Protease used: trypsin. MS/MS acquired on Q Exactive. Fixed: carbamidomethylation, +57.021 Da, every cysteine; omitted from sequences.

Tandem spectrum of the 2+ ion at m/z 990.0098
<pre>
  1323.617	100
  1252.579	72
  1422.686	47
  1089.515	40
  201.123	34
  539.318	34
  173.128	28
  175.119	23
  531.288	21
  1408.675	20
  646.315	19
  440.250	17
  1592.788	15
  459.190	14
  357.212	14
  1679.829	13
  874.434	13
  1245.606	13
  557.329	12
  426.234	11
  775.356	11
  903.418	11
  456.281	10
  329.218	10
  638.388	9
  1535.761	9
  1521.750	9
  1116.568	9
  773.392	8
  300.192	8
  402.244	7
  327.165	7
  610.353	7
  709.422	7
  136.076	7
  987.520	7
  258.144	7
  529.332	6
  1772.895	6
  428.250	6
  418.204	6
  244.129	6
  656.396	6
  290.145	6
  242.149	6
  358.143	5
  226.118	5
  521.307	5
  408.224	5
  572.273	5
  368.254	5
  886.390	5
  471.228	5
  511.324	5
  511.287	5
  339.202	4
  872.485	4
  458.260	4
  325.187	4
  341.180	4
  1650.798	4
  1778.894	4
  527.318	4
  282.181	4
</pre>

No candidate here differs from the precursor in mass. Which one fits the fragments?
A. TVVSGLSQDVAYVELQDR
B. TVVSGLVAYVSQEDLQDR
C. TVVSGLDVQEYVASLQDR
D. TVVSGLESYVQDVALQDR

B: TVVSGLVAYVSQEDLQDR. Matches (b and y ions) = 12 for A, 19 for B, 12 for C and 13 for D.

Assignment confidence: 99%
Annotation: {"175.119": "y1", "290.145": "y2", "418.204": "y3", "531.288": "y4", "646.315": "y5", "775.356": "y6", "903.418": "y7", "1089.515": "y9", "1252.579": "y10", "1323.617": "y11", "1422.686": "y12", "1535.761": "y13", "1592.788": "y14", "1679.829": "y15", "1778.894": "y16", "201.123": "b2", "300.192": "b3", "557.329": "b6", "656.396": "b7", "886.390": "y7-NH3", "282.181": "b3-H2O", "426.234": "b5-H2O", "539.318": "b6-H2O", "638.388": "b7-H2O", "709.422": "b8-H2O", "872.485": "b9-H2O", "173.128": "a2", "529.332": "a6", "226.118": "int. VSG-H2O", "242.149": "int. LQ", "244.129": "int. VSG", "258.144": "int. SGL", "357.212": "int. VSGL", "136.076": "Y immonium"}